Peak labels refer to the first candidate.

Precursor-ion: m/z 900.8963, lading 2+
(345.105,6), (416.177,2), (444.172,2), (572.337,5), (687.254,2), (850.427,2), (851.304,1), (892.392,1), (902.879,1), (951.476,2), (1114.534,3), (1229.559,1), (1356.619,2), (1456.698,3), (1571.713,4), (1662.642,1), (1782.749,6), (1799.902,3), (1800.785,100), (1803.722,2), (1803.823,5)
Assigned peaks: b3 at 345.105; a4 at 416.177; b4 at 444.172; y5 at 572.337; b6 at 687.254; y7 at 850.427; precursor-NH3++ at 892.392; y8 at 951.476; y9 at 1114.534; y10 at 1229.559; y12 at 1456.698; y13 at 1571.713; precursor at 1800.785
Peptide: NDDVQDYTYDPEKAK
Match confidence: 99%
Mods: none
Formula: C77H113N19O31
Matched intensity: 86%
Cleavages seen: 8 of 14
Species: Escherichia coli
Order taken from the database: N1-D2, Y9-D10, P11-K15

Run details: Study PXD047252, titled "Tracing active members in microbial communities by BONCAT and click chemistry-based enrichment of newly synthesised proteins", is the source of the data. Species listed for the study: Saccharomyces cerevisiae and Escherichia coli str. K-12 substr. W3110. Recorded for this sample: extract: newly synthesised protein eluate (amino acid-blocked streptavidin beads). The protein sample was treated with trypsin for digestion. Spectrometer: Bruker Daltonics timsTOF series.